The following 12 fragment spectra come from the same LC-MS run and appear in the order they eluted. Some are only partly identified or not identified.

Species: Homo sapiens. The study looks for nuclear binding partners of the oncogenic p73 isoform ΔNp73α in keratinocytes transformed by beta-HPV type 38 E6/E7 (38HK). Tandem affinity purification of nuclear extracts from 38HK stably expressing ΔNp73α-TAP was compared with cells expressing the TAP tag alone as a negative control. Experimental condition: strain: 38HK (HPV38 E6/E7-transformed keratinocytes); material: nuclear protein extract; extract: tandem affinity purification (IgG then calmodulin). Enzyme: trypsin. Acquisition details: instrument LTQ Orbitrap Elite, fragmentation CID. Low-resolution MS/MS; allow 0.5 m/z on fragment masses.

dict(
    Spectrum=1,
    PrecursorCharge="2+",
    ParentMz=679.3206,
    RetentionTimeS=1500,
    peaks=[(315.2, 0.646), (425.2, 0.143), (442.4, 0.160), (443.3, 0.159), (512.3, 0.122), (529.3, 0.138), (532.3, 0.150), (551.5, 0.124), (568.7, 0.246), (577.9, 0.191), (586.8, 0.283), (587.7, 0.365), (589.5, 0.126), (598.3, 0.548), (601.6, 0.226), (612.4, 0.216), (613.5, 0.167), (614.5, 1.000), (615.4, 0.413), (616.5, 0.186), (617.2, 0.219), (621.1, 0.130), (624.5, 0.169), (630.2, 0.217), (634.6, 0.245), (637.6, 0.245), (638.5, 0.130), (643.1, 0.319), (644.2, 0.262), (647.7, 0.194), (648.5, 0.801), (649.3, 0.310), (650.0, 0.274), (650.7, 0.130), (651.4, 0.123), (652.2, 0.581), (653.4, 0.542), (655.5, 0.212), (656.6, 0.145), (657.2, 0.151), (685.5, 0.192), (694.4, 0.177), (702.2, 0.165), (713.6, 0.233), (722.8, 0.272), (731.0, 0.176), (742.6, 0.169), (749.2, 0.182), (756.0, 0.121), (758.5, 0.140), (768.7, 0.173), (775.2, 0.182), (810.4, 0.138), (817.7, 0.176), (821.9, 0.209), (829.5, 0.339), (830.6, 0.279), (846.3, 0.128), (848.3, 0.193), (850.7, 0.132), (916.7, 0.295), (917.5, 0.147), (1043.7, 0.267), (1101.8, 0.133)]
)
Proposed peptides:
#1 [Carbamidomethyl]-GAANASGSSPDAPAK (confidence 0.35)
Ions assigned: 315.2 y3 | 598.3 y6 | 829.5 y9 | 916.7 y10 | 1043.7 b12 | 685.5 y7 | 442.4 b5 | 917.5 y10 13C | 425.2 b5-NH3 | 529.3 b6 | 1101.8 y12 | 551.5 y12(2+) | 512.3 b6-NH3

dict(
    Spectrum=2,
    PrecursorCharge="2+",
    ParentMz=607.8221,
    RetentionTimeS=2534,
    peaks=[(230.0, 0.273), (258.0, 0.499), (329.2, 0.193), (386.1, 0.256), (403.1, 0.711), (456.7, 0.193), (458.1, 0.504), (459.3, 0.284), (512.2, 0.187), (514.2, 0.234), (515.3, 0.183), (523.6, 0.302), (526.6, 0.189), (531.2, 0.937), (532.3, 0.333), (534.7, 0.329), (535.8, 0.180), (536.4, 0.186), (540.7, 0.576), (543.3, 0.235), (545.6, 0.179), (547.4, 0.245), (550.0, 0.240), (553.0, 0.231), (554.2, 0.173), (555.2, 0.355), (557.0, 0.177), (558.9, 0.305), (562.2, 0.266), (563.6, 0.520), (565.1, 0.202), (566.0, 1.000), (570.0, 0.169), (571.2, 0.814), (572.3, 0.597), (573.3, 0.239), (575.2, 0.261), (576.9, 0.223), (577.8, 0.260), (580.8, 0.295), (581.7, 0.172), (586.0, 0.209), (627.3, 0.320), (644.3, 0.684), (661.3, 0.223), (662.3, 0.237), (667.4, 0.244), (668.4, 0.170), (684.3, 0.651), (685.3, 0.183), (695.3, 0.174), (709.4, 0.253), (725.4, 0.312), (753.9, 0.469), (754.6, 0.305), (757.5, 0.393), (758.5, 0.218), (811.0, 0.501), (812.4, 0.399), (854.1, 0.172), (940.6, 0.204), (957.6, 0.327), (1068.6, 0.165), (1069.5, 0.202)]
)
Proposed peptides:
#1 AE[Carbamidomethyl]AELLQQQK (confidence 0.35)
#2 [Carbamidomethyl]-AEAELLQQQK (confidence 0.35)
Ions assigned for the leading candidate: 531.2 y4 | 571.2 b5 | 403.1 y3 | 644.3 y5 | 684.3 b6 | 458.1 b4 | 258.0 b2 | 812.4 b7 | 757.5 y6 | 532.3 y4 13C | 957.6 y8 | 230.0 a2 | 386.1 y3-NH3 | 514.2 y4-NH3 | 758.5 y6 13C | 329.2 b3 | 685.3 b6 13C | 1068.6 b9

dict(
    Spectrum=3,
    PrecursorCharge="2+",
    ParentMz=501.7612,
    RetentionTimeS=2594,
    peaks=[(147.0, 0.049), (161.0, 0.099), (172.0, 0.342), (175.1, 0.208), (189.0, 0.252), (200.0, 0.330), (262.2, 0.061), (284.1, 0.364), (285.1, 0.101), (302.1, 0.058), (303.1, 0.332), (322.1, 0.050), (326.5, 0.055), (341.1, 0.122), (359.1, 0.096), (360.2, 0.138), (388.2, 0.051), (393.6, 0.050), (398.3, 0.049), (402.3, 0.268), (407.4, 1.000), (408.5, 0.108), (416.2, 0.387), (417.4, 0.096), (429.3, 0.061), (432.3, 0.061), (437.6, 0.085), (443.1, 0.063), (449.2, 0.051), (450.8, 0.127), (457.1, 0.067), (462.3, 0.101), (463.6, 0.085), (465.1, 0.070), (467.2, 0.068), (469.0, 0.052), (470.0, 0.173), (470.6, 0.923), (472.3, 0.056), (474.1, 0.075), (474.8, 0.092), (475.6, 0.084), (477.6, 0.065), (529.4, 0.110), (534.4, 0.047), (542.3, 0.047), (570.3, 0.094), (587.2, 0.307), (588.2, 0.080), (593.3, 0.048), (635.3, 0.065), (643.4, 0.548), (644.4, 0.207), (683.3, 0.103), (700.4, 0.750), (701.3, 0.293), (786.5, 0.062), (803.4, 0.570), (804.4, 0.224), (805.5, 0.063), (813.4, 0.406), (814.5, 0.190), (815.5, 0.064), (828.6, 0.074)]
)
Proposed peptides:
#1 [Carbamidomethyl]-AAC[Carbamidomethyl]NLLQR (confidence 0.85)
Mods: carbamidomethylation on the N-terminus and carbamidomethylation on C3
Formula: C40H71N15O13S
Error: +0.2 ppm
Ions assigned: 700.4 b6 | 803.4 y6 | 643.4 y5 | 416.2 y3 | 172.0 a2 | 303.1 y2 | 200.0 b2 | 587.2 b5 | 701.3 b6 13C | 402.3 y6(2+) | 804.4 y6 13C | 175.1 y1 | 644.4 y5 13C | 360.2 b3 | 529.4 y4 | 683.3 b6-NH3 | 417.4 y3 13C | 570.3 b5-NH3 | 588.2 b5 13C | 474.1 b4 | 457.1 b4-NH3 | 786.5 y6-NH3 | 322.1 y5(2+) | 398.3 y3-H2O

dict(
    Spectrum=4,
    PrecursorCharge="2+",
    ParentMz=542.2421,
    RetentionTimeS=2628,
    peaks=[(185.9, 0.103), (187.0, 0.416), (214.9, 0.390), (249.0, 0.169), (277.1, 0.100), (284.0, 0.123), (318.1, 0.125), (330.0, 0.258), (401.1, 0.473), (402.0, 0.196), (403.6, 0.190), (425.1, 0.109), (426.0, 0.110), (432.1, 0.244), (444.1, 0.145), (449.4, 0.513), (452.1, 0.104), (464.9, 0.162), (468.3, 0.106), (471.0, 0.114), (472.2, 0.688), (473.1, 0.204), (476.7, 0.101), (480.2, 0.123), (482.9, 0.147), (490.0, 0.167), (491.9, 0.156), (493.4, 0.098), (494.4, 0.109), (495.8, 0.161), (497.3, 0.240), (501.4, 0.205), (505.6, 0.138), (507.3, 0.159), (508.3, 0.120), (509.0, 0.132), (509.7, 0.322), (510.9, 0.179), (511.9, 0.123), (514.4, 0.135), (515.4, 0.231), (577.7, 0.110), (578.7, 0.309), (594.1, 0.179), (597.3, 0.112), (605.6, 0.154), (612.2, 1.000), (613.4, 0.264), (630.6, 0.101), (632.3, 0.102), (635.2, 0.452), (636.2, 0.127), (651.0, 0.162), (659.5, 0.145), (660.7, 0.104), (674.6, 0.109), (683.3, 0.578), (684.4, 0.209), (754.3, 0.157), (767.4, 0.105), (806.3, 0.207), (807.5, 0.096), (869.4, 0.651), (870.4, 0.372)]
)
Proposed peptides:
#1 DVDAAYM[Carbamidomethyl]NK (confidence 0.60)
#2 DVDAAYMNK[Carbamidomethyl] (confidence 0.15)
Ions assigned for the leading candidate: 612.2 y4 | 472.2 b5 | 869.4 y7 | 683.3 y5 | 449.4 y3 | 401.1 b4 | 635.2 b6 | 187.0 a2 | 214.9 b2 | 870.4 y7 13C | 613.4 y4 13C | 330.0 b3 | 432.1 y3-NH3 | 684.4 y5 13C | 473.1 b5 13C | 754.3 y6 | 636.2 b6 13C

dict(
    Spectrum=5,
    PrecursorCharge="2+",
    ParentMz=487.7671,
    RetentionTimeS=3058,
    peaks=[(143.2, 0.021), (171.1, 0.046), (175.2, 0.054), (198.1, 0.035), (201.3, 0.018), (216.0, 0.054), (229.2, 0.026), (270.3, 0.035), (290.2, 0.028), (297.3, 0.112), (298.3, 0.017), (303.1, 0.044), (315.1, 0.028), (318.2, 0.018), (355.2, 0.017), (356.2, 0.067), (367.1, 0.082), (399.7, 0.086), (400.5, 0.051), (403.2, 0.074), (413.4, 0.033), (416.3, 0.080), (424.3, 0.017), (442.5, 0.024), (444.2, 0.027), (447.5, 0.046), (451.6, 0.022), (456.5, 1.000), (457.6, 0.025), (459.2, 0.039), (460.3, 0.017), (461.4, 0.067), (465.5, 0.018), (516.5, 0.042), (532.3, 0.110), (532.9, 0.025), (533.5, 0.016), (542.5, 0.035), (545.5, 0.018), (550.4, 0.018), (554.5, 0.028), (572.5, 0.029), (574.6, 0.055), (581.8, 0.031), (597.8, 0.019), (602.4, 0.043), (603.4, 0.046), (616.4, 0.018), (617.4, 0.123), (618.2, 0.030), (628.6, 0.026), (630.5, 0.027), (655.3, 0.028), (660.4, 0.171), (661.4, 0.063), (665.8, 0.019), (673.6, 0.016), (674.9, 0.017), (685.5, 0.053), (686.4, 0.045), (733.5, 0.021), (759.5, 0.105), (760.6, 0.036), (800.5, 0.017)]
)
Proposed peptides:
#1 [Carbamidomethyl]-GTVGSILDR (confidence 0.65)
Ions assigned: 660.4 y6 | 297.3 b3-H2O | 759.5 y7 | 661.4 y6 13C | 175.2 y1 | 685.5 b7 | 603.4 y5 | 516.5 y4 | 459.2 b5 | 760.6 y7 13C | 198.1 b2-H2O | 572.5 b6 | 315.1 b3 | 290.2 y2 | 800.5 b8 | 460.3 b5 13C

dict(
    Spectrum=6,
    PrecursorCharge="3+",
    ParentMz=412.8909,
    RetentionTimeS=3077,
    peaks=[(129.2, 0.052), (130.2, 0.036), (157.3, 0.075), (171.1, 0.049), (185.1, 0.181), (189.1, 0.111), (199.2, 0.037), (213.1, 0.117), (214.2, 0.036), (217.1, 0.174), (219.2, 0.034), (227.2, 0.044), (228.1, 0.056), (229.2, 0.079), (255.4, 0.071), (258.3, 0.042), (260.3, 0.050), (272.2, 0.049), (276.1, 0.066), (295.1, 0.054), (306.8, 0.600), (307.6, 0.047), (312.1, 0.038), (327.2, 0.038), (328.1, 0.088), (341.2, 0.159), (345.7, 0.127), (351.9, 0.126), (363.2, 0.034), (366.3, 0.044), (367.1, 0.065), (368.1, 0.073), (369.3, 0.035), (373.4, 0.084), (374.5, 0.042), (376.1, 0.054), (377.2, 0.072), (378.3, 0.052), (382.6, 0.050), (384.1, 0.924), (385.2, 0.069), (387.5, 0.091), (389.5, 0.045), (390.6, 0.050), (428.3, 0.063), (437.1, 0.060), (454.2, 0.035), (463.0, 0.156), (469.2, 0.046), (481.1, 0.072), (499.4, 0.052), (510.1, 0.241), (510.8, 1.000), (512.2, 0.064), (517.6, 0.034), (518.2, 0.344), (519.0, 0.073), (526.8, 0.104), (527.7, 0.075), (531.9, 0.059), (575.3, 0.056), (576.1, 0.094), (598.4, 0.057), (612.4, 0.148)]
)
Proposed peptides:
#1 SPQDEGLHLLK (confidence 0.99)
Mods: none
Formula: C54H89N15O18
Error: -0.1 ppm
Ions assigned: 384.1 y10(3+) | 510.1 y4 | 185.1 b2 | 463.0 y8(2+) | 351.9 y9(3+) | 526.8 y9(2+) | 373.4 y3 | 428.3 b4 | 260.3 y2

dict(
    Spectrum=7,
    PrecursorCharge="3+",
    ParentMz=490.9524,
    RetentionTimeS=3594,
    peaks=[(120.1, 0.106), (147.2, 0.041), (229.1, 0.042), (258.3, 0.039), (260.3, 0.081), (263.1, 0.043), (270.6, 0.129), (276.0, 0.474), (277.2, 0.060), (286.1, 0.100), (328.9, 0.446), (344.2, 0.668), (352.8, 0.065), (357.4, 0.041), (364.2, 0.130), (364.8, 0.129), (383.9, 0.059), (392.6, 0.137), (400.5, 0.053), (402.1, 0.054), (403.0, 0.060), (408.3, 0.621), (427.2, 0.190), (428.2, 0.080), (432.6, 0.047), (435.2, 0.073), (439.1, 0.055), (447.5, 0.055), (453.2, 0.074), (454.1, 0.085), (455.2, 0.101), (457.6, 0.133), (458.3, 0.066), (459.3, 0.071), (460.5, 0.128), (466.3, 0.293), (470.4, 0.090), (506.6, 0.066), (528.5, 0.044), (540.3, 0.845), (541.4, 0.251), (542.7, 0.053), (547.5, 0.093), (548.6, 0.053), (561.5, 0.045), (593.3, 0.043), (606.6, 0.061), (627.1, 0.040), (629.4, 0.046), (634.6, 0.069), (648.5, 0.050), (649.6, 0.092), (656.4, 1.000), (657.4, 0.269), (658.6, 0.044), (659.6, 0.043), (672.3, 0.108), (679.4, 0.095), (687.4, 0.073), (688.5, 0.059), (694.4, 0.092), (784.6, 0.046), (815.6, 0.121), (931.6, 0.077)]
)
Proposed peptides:
#1 [Carbamidomethyl]-RNVIFQPVAELK (confidence 0.65)
Ions assigned: 656.4 y6 | 540.3 b4 | 344.2 b5(2+) | 408.3 b6(2+) | 328.9 y6(2+) | 466.3 y8(2+) | 657.4 y6 13C | 541.4 b4 13C | 427.2 b3 | 392.6 y7(2+) | 270.6 b4(2+) | 815.6 b6 | 120.1 Imm-F | 260.3 y2 | 931.6 y8 | 687.4 b5 | 606.6 b10(2+) | 784.6 y7 | 629.4 y11(2+) | 147.2 y1

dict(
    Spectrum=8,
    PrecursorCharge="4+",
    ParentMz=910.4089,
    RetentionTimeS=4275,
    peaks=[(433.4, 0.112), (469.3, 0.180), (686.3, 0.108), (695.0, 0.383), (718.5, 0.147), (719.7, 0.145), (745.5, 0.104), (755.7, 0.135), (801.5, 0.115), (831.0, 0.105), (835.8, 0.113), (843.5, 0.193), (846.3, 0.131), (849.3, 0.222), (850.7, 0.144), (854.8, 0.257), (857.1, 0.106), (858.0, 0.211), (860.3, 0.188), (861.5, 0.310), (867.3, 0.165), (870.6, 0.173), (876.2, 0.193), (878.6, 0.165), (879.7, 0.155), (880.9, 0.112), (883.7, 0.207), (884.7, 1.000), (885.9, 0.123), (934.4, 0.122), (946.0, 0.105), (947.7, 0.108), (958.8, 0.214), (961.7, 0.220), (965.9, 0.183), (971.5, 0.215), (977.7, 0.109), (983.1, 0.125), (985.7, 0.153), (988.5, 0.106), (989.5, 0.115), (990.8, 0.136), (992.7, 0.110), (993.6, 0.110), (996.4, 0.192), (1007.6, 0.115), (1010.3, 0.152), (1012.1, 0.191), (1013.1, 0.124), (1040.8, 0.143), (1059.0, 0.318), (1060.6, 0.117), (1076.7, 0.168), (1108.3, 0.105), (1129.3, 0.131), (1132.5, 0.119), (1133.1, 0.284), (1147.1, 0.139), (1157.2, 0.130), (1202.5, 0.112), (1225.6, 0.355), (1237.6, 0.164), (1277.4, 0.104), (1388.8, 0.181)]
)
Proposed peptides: not identified

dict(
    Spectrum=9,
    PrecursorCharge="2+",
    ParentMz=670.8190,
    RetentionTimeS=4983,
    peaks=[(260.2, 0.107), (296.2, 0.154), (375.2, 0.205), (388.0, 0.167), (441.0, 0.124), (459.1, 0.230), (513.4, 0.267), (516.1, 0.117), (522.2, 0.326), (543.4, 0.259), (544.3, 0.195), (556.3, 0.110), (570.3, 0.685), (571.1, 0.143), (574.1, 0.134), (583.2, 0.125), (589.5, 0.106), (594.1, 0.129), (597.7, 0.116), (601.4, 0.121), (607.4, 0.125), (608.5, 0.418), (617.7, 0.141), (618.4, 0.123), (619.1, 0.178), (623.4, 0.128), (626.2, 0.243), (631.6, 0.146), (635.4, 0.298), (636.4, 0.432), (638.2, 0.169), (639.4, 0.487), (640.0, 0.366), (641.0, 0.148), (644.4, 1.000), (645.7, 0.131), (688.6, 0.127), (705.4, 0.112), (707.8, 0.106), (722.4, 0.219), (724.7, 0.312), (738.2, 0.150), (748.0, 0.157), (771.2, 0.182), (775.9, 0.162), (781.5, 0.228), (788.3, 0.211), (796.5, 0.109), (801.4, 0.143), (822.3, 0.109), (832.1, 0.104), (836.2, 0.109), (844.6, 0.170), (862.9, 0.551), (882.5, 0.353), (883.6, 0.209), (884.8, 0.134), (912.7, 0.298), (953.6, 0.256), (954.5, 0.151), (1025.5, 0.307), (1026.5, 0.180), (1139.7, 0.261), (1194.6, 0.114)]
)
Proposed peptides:
#1 [Carbamidomethyl]-GSWAC[Carbamidomethyl]SIFDLK (confidence 0.70)
Ions assigned: 570.3 y9(2+) | 882.5 y7 | 522.2 y4 | 635.4 y5 | 1139.7 y9 | 953.6 y8 | 459.1 b4 | 722.4 y6 | 883.6 y7 13C | 375.2 y3 | 619.1 b5 | 388.0 b3 | 954.5 y8 13C | 801.4 b7-H2O | 618.4 y5-NH3 | 1194.6 b10 | 705.4 y6-NH3 | 260.2 y2

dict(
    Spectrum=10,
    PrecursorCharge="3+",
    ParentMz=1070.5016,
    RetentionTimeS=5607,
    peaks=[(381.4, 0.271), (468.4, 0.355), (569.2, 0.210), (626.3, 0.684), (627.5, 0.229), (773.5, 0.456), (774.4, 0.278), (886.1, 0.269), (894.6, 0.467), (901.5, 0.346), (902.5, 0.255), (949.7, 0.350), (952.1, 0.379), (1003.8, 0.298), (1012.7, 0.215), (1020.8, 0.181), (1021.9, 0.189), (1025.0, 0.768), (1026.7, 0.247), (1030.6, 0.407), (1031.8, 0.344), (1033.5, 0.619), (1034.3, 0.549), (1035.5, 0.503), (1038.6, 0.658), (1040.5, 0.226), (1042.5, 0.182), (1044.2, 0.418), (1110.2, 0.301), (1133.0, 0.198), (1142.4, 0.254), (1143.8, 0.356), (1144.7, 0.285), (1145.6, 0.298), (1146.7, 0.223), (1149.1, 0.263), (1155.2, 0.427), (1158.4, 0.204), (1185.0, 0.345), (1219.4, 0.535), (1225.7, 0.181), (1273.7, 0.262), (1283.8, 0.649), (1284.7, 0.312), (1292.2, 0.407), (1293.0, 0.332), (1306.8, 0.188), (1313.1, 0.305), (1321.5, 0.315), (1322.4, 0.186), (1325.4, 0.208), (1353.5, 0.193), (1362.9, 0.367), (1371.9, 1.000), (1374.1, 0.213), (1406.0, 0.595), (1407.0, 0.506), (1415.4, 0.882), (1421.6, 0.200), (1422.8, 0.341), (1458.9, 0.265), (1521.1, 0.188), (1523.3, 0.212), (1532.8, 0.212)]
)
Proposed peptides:
#1 EESFRDPAEVLGTGAEVDYLEQFGTSSFK selected as M+1 (confidence 0.40)
Ions assigned: 626.3 y6 | 1033.5 b19(2+) | 894.6 b17(2+) | 773.5 y7 | 1292.2 b23(2+) | 1030.6 y9 | 952.1 b18(2+) | 1143.8 y10 | 468.4 y4 | 901.5 y8 | 1145.6 b21-H2O(2+) | 1144.7 y10 13C | 774.4 y7 13C | 381.4 y3 | 1273.7 b11 | 902.5 y8 13C | 627.5 y6 13C | 569.2 y5 | 1421.6 y12 | 1521.1 y13 | 1306.8 y11

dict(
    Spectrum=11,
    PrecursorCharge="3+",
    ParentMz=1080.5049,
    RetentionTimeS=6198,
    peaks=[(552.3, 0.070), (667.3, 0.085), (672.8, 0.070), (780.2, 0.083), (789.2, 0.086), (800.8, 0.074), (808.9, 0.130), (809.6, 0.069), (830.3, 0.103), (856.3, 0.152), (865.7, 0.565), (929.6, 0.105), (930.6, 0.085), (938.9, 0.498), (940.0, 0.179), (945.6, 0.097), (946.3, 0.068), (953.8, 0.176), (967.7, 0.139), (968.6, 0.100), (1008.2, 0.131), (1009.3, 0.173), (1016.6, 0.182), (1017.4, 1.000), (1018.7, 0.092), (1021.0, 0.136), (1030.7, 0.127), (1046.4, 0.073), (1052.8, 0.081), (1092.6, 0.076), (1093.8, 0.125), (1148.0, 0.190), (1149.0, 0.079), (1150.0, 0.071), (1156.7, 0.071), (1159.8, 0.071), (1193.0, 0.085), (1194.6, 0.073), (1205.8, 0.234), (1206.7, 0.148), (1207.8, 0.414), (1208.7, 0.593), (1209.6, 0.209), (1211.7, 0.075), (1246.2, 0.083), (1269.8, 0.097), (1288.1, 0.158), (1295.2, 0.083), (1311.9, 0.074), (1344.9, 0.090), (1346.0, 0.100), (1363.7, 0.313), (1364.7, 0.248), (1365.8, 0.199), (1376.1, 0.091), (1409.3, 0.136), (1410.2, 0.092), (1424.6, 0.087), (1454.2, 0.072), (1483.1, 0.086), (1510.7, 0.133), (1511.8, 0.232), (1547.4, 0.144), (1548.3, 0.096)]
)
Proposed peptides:
#1 KLPGYTDAALQ[Deamidated]EAQEIFGVDFDYDEFEK (confidence 0.55)
#2 KLPGYTDAALQEAQ[Deamidated]EIFGVDFDYDEFEK (confidence 0.40)
Ions assigned for the leading candidate: 1017.4 b19(2+) | 865.7 b16(2+) | 938.9 b17(2+) | 1207.8 y9 | 1363.7 y11 | 1364.7 y11 13C | 1205.8 b22(2+) | 1547.4 b27(2+) or y27-H2O(2+) | 967.7 b18(2+) or y16-H2O(2+) | 1409.3 b25(2+) | 1510.7 y12 | 1008.2 b19-H2O(2+) | 808.9 b15(2+) | 1030.7 b10 | 830.3 y6 | 945.6 y7 | 1344.9 b24(2+) | 1483.1 b26(2+) | 667.3 y5 | 1092.6 y8 | 1159.8 b11 | 552.3 y4

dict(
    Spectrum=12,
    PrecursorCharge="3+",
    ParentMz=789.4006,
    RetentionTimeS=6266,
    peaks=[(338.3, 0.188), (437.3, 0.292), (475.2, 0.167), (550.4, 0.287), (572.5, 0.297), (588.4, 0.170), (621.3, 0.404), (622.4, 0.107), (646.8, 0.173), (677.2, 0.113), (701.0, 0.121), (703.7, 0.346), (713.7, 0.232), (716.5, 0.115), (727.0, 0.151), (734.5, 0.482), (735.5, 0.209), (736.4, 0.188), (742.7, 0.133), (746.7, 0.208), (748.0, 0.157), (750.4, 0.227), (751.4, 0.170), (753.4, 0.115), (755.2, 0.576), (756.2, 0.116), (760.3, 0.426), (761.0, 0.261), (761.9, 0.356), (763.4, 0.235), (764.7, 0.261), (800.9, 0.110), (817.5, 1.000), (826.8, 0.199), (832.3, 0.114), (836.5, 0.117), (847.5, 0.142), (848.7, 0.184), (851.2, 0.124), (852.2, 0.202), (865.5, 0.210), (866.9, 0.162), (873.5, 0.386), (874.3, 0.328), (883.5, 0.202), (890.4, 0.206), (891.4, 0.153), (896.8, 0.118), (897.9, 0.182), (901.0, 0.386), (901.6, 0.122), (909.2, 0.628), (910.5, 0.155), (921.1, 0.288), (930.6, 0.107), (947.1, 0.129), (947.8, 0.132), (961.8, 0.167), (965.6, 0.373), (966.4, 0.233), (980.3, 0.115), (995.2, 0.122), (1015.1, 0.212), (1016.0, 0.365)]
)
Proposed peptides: unidentified